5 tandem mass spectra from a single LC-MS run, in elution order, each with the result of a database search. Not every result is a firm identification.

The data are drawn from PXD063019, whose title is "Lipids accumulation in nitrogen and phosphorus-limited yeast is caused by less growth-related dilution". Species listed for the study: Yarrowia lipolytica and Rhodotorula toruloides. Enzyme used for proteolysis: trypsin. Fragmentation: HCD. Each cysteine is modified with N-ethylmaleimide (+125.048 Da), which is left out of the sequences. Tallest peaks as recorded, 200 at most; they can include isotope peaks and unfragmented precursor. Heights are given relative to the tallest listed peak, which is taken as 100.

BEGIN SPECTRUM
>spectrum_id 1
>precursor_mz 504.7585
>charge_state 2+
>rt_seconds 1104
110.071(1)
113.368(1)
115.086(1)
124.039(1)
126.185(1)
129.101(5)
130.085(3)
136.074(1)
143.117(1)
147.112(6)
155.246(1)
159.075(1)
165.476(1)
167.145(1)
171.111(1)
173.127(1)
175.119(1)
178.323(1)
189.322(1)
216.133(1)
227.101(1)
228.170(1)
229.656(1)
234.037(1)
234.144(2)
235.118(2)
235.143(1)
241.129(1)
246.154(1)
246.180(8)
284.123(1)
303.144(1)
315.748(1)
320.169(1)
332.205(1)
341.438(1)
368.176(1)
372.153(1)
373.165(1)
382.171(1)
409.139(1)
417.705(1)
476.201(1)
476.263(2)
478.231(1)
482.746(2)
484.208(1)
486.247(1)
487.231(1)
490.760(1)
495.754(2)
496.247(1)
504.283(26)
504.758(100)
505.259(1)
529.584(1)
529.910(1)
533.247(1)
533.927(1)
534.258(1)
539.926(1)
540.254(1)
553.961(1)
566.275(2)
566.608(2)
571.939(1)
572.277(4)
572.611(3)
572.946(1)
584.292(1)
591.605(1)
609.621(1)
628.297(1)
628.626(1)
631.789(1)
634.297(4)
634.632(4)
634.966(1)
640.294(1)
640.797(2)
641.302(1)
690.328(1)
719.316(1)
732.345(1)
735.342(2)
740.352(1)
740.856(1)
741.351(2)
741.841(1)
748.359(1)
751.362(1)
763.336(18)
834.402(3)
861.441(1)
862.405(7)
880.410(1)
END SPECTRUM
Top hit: TRGW(diox)TEVK
Confidence: 90%
Error: -1.2 ppm
Explained intensity: 64%
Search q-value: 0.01
Order not fixed by the main ion series: T1-R2, G3-W4
Ions assigned:
129.10  y1-H2O+
130.09  y1-NH3+
147.11  y1+
228.17  y2-H2O+
241.13  b2-NH3+
246.18  y2+
373.17  b6-H2O++
382.17  b6++
476.26  y4+
495.75  precursor-H2O++
496.25  precursor-NH3++
504.76  precursor++
505.26  precursor++ M+1
533.25  b4+
634.30  b5+
735.34  a6+
751.36  y6+
763.34  b6+
862.41  b7+

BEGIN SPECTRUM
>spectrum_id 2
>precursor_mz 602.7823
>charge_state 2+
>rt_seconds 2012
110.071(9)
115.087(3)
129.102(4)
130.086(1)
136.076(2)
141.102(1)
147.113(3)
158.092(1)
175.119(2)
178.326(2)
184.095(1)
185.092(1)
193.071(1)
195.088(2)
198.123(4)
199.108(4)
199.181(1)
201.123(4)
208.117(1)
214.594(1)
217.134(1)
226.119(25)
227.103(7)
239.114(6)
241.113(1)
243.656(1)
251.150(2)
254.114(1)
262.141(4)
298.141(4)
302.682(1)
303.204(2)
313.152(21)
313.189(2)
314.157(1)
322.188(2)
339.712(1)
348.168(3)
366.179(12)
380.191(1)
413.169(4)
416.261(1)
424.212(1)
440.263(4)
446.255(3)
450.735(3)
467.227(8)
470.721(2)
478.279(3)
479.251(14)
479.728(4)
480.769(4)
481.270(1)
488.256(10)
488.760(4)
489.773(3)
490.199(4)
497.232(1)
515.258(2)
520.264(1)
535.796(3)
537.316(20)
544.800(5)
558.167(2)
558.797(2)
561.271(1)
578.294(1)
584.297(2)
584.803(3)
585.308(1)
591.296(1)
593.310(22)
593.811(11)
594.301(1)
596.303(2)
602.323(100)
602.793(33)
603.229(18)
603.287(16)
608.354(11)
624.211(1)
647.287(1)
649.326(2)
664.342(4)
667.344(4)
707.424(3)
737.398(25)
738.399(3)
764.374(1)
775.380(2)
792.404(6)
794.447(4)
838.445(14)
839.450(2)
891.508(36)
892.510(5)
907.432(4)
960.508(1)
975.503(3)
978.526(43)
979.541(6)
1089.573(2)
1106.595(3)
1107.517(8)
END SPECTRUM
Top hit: PEADQGEGVFR
Confidence: 90%
Error: -1.6 ppm
Explained intensity: 8%
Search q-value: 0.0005
Order not fixed by the main ion series: G6-E7, G8-V9
Ions assigned:
158.09  y1-NH3+
175.12  y1+
199.11  a2+
227.10  b2+
298.14  b3+
322.19  y2+
413.17  b4+
478.28  y4+
664.34  y6+
775.38  y7-NH3+
792.40  y7+
907.43  y8+
1107.52  y10+

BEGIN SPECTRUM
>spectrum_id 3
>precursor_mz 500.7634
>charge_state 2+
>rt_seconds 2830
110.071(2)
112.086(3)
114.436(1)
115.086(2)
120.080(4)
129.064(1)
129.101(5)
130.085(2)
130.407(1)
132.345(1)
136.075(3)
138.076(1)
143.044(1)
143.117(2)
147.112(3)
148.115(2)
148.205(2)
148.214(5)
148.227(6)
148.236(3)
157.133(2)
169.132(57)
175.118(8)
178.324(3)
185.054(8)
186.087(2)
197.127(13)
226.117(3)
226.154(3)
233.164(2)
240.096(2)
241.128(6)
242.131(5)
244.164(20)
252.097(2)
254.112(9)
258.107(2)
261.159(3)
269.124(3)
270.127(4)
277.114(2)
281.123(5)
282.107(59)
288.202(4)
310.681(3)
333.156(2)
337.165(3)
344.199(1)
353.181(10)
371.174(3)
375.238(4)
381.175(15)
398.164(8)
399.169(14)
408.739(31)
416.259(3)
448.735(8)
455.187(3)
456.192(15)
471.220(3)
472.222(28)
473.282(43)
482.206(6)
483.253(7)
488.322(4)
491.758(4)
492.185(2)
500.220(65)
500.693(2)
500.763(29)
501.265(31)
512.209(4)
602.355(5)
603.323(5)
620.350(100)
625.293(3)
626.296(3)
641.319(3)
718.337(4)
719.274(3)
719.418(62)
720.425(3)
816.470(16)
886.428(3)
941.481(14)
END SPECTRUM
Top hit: SN(-nh3)PVFGQLR
Confidence: 75%
Runners-up: another sequence or form [25%]
Ions assigned:
112.09  R-NH3 immonium
120.08  F immonium
169.13  PV-CO internal
175.12  y1+
185.05  b2+
186.09  GQ internal
197.13  PV internal
254.11  a3+
282.11  b3+
288.20  y2+
310.68  y5++
333.16  FGQ internal
344.20  PVF internal
353.18  a4+
381.18  b4+
408.74  y7++
416.26  y3+
448.74  y8-NH3++
473.28  y4+
491.76  precursor-H2O++
500.76  precursor++
501.27  precursor++ M+1
603.32  y5-NH3+
620.35  y5+
719.42  y6+
720.43  y6+ M+1
816.47  y7+

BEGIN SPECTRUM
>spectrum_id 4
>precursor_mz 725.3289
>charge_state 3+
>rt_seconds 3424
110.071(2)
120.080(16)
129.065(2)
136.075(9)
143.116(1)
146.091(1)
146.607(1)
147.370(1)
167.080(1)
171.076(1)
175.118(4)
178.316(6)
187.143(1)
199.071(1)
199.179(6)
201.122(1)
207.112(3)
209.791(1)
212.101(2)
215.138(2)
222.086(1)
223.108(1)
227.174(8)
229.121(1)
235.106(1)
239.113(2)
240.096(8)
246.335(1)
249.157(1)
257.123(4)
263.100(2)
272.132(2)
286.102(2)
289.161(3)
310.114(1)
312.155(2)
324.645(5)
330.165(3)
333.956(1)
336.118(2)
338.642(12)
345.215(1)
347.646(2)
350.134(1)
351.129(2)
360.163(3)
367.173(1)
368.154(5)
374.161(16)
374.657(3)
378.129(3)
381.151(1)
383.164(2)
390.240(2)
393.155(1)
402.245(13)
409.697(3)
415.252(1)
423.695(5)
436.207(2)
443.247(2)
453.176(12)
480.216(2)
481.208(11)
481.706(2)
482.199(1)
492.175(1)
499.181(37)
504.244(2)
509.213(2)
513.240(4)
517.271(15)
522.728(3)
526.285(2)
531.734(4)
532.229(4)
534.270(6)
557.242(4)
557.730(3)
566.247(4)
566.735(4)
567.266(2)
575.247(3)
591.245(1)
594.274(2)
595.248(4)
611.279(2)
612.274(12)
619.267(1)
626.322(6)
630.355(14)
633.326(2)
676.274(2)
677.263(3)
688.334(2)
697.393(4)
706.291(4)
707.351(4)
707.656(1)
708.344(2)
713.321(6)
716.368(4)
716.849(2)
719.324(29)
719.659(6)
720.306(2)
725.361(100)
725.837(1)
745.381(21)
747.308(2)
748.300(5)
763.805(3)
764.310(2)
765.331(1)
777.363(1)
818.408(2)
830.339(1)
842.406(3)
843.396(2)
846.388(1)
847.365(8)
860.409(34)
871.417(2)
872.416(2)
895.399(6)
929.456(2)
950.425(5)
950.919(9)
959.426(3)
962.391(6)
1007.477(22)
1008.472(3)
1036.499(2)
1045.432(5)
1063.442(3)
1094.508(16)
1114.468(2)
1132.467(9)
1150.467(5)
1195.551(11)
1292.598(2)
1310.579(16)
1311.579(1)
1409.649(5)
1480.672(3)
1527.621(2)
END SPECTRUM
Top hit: QQQN(deam)GHAVDTSFDDLDLNR
Confidence: 95%
Error: -1.1 ppm
Explained intensity: 53%
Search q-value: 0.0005
Order not fixed by the main ion series: N4-H6
Ions assigned:
110.07  H immonium
120.08  F immonium
175.12  y1+
207.11  SF-CO internal
235.11  SF internal
239.11  b2-H2O+
240.10  b2-NH3+
257.12  b2+
263.10  FD internal
272.13  y2-NH3+
289.16  y2+
310.11  N(deam)GH internal
338.64  b6-H2O++
347.65  b6++
350.13  SFD internal
367.17  b3-H2O+
368.15  b3-NH3+
374.16  b7-H2O++
374.66  b7-NH3++
378.13  FDD internal
381.15  N(deam)GHA internal
383.16  b7++
402.25  y3+
423.70  b8-H2O++
481.21  b9-H2O++
481.71  b9-H2O++ M+1
482.20  b4-H2O+
504.24  y8++
517.27  y4+
531.73  b10-H2O++
575.25  b11-H2O++
630.36  y5+
676.27  b6-H2O+
677.26  b6-NH3+
706.29  b13-H2O++
719.32  precursor-H2O+++
719.66  precursor-H2O+++ M+1
745.38  y6+
747.31  b7-H2O+
748.30  b7-NH3+
763.81  b14-H2O++
764.31  b14-H2O++ M+1
765.33  b7+
842.41  y7-H2O+
846.39  b8-H2O+
847.37  b8-NH3+
860.41  y7+
895.40  y16++
950.43  y17-H2O++
950.92  y17-NH3++
959.43  y17++
962.39  b9-NH3+
1007.48  y8+
1008.47  y8+ M+1
1063.44  b10-NH3+
1094.51  y9+
1150.47  b11-NH3+
1195.55  y10+
1310.58  y11+
1311.58  y11+ M+1
1409.65  y12+
1480.67  y13+

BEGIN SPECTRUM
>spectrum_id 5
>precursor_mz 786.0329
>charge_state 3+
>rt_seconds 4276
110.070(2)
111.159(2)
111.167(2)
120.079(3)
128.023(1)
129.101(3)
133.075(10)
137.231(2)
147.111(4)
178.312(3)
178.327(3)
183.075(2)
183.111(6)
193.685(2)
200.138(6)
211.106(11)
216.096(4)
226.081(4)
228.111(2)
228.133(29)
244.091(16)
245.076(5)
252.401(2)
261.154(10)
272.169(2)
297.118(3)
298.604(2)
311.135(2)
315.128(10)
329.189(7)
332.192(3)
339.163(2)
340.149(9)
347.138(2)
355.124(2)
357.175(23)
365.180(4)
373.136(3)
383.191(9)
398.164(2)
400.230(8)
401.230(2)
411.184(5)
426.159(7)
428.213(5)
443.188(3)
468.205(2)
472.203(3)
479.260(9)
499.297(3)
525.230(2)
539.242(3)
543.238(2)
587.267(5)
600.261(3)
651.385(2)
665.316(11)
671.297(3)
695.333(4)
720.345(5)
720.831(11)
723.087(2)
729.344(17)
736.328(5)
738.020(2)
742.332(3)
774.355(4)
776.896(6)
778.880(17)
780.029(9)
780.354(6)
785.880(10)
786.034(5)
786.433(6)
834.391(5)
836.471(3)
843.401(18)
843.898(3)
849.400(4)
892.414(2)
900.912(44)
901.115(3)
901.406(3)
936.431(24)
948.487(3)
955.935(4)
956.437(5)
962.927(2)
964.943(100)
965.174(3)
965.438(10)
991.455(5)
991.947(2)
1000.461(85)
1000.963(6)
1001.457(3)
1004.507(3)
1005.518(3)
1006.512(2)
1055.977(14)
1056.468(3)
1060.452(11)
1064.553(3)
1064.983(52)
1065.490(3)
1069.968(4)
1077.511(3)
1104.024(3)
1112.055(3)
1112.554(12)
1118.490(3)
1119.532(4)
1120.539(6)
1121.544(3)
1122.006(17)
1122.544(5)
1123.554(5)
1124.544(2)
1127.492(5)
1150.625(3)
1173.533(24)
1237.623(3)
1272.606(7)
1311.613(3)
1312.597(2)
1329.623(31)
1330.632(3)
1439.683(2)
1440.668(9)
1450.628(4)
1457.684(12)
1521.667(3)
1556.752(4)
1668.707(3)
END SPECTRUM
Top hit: INEAGADEVQGVLD(-h2o)HMTDFANK
Confidence: 75%
Runners-up: INEAGADEVQGVLDHMT(-h2o)DFANK [5%]; another sequence or form [20%]
Ions assigned (top candidate):
110.07  H immonium
120.08  F immonium
129.10  y1-H2O+
147.11  y1+
200.14  a2+
211.11  b2-NH3+
216.10  NE-CO internal
226.08  NE-H2O internal
228.13  b2+
244.09  NE internal
245.08  DE internal
261.15  y2+
297.12  NEA-H2O internal
315.13  NEA internal
332.19  y3+
339.16  b3-H2O+
340.15  b3-NH3+
357.18  b3+
373.14  GADE internal
411.18  b4-NH3+
428.21  b4+
468.21  b5-NH3+
472.20  DEVQ internal
479.26  y4+
539.24  b6-NH3+
587.27  y10++
665.32  y12++
671.30  b7+
695.33  y6+
720.35  y13-H2O++
720.83  y13-NH3++
729.34  y13++
778.88  y14++
780.03  precursor-H2O+++
780.35  precursor-NH3+++
786.03  precursor+++
834.39  y15-H2O++
843.40  y15++
843.90  y15++ M+1
900.91  y16++
901.41  y16++ M+1
936.43  y17++
955.94  y18-H2O++
956.44  y18-H2O++ M+1
964.94  y18++
965.44  y18++ M+1
991.46  y19-H2O++
1000.46  y19++
1000.96  y19++ M+1
1001.46  y19++ M+2
1055.98  y20-H2O++
1060.45  y9+
1064.98  y20++
1065.49  y20++ M+1
1122.01  y21++
1173.53  y10+
1272.61  y11+
1311.61  y12-H2O+
1312.60  y12-NH3+
1329.62  y12+
1330.63  y12+ M+1
1439.68  y13-H2O+
1440.67  y13-NH3+
1457.68  y13+
1556.75  y14+